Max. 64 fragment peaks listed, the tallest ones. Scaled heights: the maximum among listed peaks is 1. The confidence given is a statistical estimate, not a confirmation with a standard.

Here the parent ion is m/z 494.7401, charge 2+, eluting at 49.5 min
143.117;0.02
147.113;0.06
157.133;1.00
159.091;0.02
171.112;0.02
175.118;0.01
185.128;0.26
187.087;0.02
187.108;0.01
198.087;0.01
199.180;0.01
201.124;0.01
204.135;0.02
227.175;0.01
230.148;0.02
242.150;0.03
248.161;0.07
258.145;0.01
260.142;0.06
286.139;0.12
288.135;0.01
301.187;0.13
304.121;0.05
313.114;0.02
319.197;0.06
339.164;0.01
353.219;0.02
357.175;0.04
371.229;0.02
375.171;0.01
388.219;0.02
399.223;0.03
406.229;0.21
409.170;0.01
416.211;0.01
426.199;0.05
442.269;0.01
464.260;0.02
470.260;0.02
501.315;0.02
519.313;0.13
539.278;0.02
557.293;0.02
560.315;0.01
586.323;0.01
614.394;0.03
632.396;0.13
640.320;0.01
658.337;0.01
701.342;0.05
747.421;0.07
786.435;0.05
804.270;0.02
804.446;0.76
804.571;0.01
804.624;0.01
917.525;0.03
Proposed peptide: TWDGLDPGK
Confidence: 0.85
Chemical formula: C44H65N11O15; Calculated mass: 987.4662 Da; Cleavages seen: 6 of 8; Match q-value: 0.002; Taxon: Bos taurus
Fragment annotation: 301.187 y3, 147.113 y1, 260.142 a2, 701.342 y7, 204.135 y2, 159.091 immonium W, 288.135 b2, 416.211 y4, 586.323 y6, 375.171 a3, 187.108 y2-NH3

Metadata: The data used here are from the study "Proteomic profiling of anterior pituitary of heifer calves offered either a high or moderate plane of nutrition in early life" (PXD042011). The biological source of the sample is Bos taurus. The study asks how an enhanced plane of nutrition in early life affects the anterior pituitary proteome of heifer calves. Calves were fed a high or moderate plane of nutrition from 3 to 21 weeks of age. Anterior pituitary tissue was then harvested for label-free proteomics. Recorded for this sample: material: anterior pituitary; time: 21 weeks of age. Protein digestion was performed with trypsin. Instrument: Q Exactive HF; fragmentation: HCD.